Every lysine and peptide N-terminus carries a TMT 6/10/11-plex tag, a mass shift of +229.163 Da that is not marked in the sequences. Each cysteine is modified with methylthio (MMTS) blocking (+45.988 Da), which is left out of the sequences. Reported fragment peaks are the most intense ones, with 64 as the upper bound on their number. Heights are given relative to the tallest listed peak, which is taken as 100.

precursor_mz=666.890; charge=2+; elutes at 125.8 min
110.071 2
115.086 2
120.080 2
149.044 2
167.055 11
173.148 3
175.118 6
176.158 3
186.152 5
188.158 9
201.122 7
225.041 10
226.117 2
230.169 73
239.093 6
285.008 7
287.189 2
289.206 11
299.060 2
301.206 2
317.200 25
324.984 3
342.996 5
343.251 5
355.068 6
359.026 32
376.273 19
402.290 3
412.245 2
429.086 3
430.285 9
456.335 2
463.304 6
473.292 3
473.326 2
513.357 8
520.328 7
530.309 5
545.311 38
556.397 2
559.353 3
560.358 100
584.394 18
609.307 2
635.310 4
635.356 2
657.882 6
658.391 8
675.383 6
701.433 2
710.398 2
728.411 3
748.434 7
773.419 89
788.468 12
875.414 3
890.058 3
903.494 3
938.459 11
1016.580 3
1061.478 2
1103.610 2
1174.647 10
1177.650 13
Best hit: SLDLDPSK (confident)
PTMs: only the fixed ones
Molecular formula: C53[13C]8H103N11[15N]2O19
Calculated mass: 1331.7702 Da
Share of listed intensity explained: 62%
Cleavages seen: 7 of 7
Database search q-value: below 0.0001
Protein match: 3-ketoacyl-CoA thiolase, mitochondrial (Acaa2, P13437)
Location: 333-340
Taxon: Rattus norvegicus
Residues the ladder does not order: none
Peak assignments:
ion	m/z
y1	376.273
y2	463.304
y3	560.358
y4	675.383
y5	788.468
y6	903.494
y7	1016.580
b1	317.200
b2	430.285
b3	545.311
b4	658.391
b5	773.419
a1	289.206
a2	402.290
p-H2O++	657.882
whole tag	230.169
Another precursor seems to contribute: LLGAPQEADASEEGVQR [z=3] - y1 175.118, b2 456.335, b3 513.357, b4 584.394, y8 875.414, y10 1061.478

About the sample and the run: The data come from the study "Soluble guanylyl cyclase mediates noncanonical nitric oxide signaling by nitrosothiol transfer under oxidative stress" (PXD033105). Organisms in this study: Mus musculus and Rattus norvegicus. The protease here was trypsin. MS instrument: Q Exactive HF.